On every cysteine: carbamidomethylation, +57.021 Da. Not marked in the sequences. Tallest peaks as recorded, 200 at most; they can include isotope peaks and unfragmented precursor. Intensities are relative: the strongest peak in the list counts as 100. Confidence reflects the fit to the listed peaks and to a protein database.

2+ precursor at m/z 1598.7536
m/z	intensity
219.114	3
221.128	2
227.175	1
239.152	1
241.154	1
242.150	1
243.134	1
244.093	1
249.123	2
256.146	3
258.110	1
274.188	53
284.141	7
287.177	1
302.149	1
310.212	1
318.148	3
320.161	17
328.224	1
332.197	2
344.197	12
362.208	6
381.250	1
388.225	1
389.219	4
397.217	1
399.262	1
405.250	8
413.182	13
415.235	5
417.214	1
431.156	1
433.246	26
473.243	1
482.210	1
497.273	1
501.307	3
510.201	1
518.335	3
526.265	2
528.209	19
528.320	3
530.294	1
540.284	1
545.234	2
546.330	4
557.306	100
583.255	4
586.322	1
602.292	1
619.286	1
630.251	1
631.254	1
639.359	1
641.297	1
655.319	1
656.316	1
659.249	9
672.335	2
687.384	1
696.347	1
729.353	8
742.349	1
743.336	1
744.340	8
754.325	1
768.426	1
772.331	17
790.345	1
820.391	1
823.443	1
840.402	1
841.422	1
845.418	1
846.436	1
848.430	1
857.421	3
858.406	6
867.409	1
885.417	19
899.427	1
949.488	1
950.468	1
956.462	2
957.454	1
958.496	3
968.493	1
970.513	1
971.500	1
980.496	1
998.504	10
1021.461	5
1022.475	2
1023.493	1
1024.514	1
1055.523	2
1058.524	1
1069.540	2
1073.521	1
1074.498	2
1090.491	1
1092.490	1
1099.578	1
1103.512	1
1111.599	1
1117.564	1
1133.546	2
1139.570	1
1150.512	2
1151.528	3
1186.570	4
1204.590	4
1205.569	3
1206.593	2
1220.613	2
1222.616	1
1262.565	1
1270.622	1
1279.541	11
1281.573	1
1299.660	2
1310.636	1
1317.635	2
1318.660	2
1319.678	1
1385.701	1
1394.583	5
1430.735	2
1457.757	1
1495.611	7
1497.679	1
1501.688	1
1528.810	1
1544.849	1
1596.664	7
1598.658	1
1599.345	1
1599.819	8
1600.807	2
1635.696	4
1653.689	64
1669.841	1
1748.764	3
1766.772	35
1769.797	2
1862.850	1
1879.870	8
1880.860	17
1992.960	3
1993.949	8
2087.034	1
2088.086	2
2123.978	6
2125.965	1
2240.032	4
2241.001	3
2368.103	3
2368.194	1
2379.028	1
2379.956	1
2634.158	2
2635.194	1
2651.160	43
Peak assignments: 557.31 [y5] | 1653.69 [y15] | 274.19 [y2] | 2651.16 [y23] | 1766.77 [y16] | 433.25 [b4] | 528.21 [int PWED] | 772.33 [int PWEDML] | 1880.86 [y17 iso1] | 320.16 [int TFA] | 413.18 [int PWE] | 344.20 [b3-H2O] | 1279.54 [y11] | 659.25 [int PWEDM] | 1879.87 [y17] | 729.35 [y7] | 405.25 [a4] | 1596.66 [y14] | 284.14 [int PW] | 1495.61 [y13] | 858.41 [y8] | 362.21 [b3] | 2123.98 [y19] | 1021.46 [y9] | 415.24 [b4-H2O] | 1394.58 [y12] | 1635.70 [y15-H2O] | 546.33 [b5] | 1186.57 [b10-H2O] | 1204.59 [b10] | 389.22 [y3] | 256.15 [int PW-CO] | 528.32 [b5-H2O] | 219.11 [int FA] | 1992.96 [y18] | 518.34 [a5] | 1748.76 [y16-H2O] | 958.50 [b8] | 1317.64 [b11] | 249.12 [int TF] | 672.34 [y6] | 332.20 [int FAL] | 1299.66 [b11-H2O] | 1430.74 [b12] | 1055.52 [b9-H2O] | 1150.51 [y10] | 526.27 [int LPWE] | 2634.16 [y23-NH3] | 221.13 [int TF-CO] | 302.15 [int TFA-H2O] | 540.28 [y5-NH3] | 473.24 [int DMLL] | 1073.52 [b9] | 1862.85 [y17-NH3] | 227.18 [int LL] | 840.40 [y8-H2O] | 431.16 [int WED]
Sequence: ITFALPWEDMLLLGTTDEEYEGDPADVR
ID confidence: firm, 99%
Chemical formula: C143H214N32O49S; Monoisotopic mass: 3195.4958 Da; Explained intensity: 77%; Species: Streptomyces rimosus; Order not shown by the fragments: I1-F3, P6-E8, P24-A25, V27-R28

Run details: This one is from Streptomyces rimosus subsp. rimosus. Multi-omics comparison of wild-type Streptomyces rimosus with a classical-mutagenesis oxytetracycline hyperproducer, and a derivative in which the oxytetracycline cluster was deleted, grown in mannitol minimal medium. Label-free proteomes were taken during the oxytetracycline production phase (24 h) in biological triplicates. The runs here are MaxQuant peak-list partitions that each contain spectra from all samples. Sample details: material: cells. Enzymatic digestion was performed using trypsin. Acquired on Q Exactive HF. Peaks come from MaxQuant's processed lists, in which most multiply charged fragments are given as 1+.